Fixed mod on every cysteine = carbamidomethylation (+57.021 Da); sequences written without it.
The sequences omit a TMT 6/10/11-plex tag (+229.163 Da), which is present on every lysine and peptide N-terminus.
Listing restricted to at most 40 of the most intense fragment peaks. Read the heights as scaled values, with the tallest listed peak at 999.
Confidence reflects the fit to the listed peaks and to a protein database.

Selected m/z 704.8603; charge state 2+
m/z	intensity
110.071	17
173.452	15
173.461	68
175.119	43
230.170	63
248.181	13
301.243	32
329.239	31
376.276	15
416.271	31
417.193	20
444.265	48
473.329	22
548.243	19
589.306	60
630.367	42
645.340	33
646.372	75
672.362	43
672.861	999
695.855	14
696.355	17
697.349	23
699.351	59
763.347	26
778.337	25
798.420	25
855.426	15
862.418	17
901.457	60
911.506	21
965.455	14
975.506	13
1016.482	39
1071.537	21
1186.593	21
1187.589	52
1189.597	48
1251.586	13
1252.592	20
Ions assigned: y1 (175.12) | y5 (646.37) | y8 (965.46) | b1 (329.24) | b2 (444.27) | b5 (763.35) | b6 (862.42) | b7 (975.51) | y3-NH3 (417.19) | y8-CH4SO (901.46) | y9-CH4SO (1016.48) | b5-CH4SO (699.35) | b6-CH4SO (798.42) | b7-CH4SO (911.51) | b8-CH4SO (1071.54) | a1 (301.24) | a2 (416.27) | parent-CH4SO++ (672.86) | parent-H2O++ (695.86) | whole tag (230.17) | parent-H2O++ M+1 (696.36)
Proposed peptide: VDGM[+15.9949]DVLCVR, almost certain, 99%
Calculated monoisotopic mass: 1407.7053 Da; Matched intensity: 75%; Protein: Pyruvate dehydrogenase E1 component subunit alpha, testis-specific form, mitochondrial (PDHA2, P29803); Position in protein: 252-261; Taxon: Homo sapiens; Residues whose order the peaks leave open: G3-D5, C8-V9

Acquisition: The biological source of the sample is Homo sapiens. Recorded for this sample: material: sperm from semen; clinical group: normal. Digestion of the proteins employed trypsin. Which instrument and fragmentation? Orbitrap Fusion and HCD.